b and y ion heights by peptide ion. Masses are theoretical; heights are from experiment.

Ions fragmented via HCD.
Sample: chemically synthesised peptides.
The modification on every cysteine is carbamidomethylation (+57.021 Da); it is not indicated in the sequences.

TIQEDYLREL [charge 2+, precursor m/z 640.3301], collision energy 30
132.102 <5> "y(1)"
215.139 <33> "b(2)"
343.198 <10> "b(3)"
417.246 <27> "y(3)"
472.240 <2> "b(4)"
530.330 <25> "y(4)"
533.264 <8> "y(8)++"
693.393 <28> "y(5)"
808.420 <38> "y(6)"
937.463 <57> "y(7)"
1019.516 <4> "b(8)"
1065.521 <100> "y(8)"
1178.605 <2> "y(9)"

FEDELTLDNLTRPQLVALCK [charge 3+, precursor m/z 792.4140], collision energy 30
147.113 <26> "y(1)"
277.118 <82> "b(2)"
307.143 <53> "y(2)"
392.145 <57> "b(3)"
420.228 <26> "y(3)"
491.265 <28> "y(4)"
521.188 <36> "b(4)"
590.333 <9> "y(5)"
593.342 <10> "y(10)++"
706.906 <25> "y(12)++"
735.320 <7> "b(6)"
764.419 <60> "y(13)++"
820.961 <37> "y(14)++"
871.485 <100> "y(15)++"
928.027 <39> "y(16)++"
928.528 <96> "y(8)"
992.548 <21> "y(17)++"
1050.062 <49> "y(18)++"

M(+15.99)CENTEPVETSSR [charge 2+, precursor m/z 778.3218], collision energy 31
175.119 <3> "y(1)"
262.151 <2> "y(2)"
308.073 <31> "b(2)"
349.183 <8> "y(3)"
388.201 <2> "y(7)++"
437.116 <18> "b(3)"
450.231 <17> "y(4)"
551.159 <7> "b(4)"
579.273 <13> "y(5)"
652.207 <4> "b(5)"
678.342 <4> "y(6)"
775.394 <100> "y(7)"
781.249 <4> "b(6)"
904.437 <21> "y(8)"
977.370 <1> "b(8)"
1005.485 <19> "y(9)"
1119.528 <25> "y(10)"
1248.570 <16> "y(11)"
1408.601 <3> "y(12)"

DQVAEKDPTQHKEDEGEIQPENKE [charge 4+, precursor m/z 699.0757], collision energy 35
148.060 <4> "y(1)"
244.093 <88> "b(2)"
276.155 <13> "y(2)"
308.650 <31> "y(5)++"
336.172 <1> "b(6)++"
343.161 <25> "b(3)"
390.198 <26> "y(3)"
414.198 <9> "b(4)"
519.241 <8> "y(4)"
616.294 <100> "y(5)"
625.294 <1> "b(11)++"
637.629 <1> "y(16)+++"
646.289 <2> "b(17)+++"
671.336 <2> "b(6)"
689.341 <2> "b(12)++"
744.352 <3> "y(6)"
753.863 <3> "b(13)++"
786.363 <22> "b(7)"
811.376 <3> "b(14)++"
857.436 <2> "y(7)"
875.898 <2> "b(15)++"
904.408 <6> "b(16)++"
905.416 <2> "y(15)++"
955.940 <2> "y(16)++"
968.930 <27> "b(17)++"
1004.466 <1> "y(17)++"
1025.472 <6> "b(18)++"
1112.522 <1> "b(10)"
1249.581 <2> "b(11)"

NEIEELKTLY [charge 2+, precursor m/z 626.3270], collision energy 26
182.081 <73> "y(1)"
244.093 <100> "b(2)"
295.165 <17> "y(2)"
357.177 <48> "b(3)"
396.213 <4> "y(3)"
479.248 <7> "b(8)++"
486.219 <9> "b(4)"
504.784 <14> "y(8)++"
524.308 <22> "y(4)"
615.262 <9> "b(5)"
637.392 <21> "y(5)"
728.346 <10> "b(6)"
766.435 <30> "y(6)"
856.441 <5> "b(7)"
895.477 <99> "y(7)"
957.489 <32> "b(8)"
1008.561 <77> "y(8)"
1070.573 <22> "b(9)"

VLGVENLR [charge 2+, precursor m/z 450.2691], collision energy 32
175.119 <5> "y(1)"
213.160 <11> "b(2)"
270.181 <5> "b(3)"
288.203 <1> "y(2)"
315.682 <1> "y(5)++"
400.735 <2> "y(7)++"
402.246 <5> "y(3)"
531.289 <13> "y(4)"
630.357 <6> "y(5)"
687.378 <100> "y(6)"
800.462 <15> "y(7)"

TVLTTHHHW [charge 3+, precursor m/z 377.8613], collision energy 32
201.123 <32> "b(2)"
205.097 <37> "y(1)"
308.641 <28> "y(4)++"
342.156 <100> "y(2)"
359.164 <24> "y(5)++"
395.714 <6> "b(7)++"
409.688 <43> "y(6)++"
466.230 <20> "y(7)++"
479.215 <55> "y(3)"
616.274 <19> "y(4)"
717.322 <24> "y(5)"
818.369 <38> "y(6)"

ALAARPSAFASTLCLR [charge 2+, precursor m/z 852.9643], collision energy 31
175.119 <39> "y(1)"
185.128 <16> "b(2)"
256.166 <20> "b(3)"
327.203 <6> "b(4)"
478.769 <5> "b(10)++"
483.304 <45> "b(5)"
611.816 <14> "y(11)++"
689.867 <3> "y(12)++"
725.385 <4> "y(13)++"
820.435 <12> "y(7)"
885.494 <4> "b(9)"
967.503 <11> "y(8)"
1043.563 <4> "b(11)"
1125.572 <5> "y(10)"
1144.611 <11> "b(12)"
1222.625 <100> "y(11)"
1257.695 <14> "b(13)"
1417.726 <5> "b(14)"
1530.810 <15> "b(15)"

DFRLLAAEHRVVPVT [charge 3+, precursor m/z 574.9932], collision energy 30
110.071 <1> "immonium H"
120.066 <24> "y(1)"
219.134 <1> "y(2)"
263.103 <1> "b(2)"
316.187 <11> "y(3)"
323.190 <1> "b(5)++"
358.708 <1> "b(6)++"
394.227 <1> "b(7)++"
415.255 <1> "y(4)"
419.204 <1> "b(3)"
458.748 <1> "b(8)++"
527.277 <1> "b(9)++"
532.288 <1> "b(4)"
605.328 <9> "b(10)++"
645.372 <1> "b(5)"
654.862 <14> "b(11)++"
670.425 <1> "y(6)"
704.396 <100> "b(12)++"
716.409 <2> "b(6)"
730.938 <4> "y(13)++"
752.923 <3> "b(13)++"
787.446 <3> "b(7)"
802.457 <37> "b(14)++"
807.484 <2> "y(7)"
916.489 <4> "b(8)"
936.526 <1> "y(8)"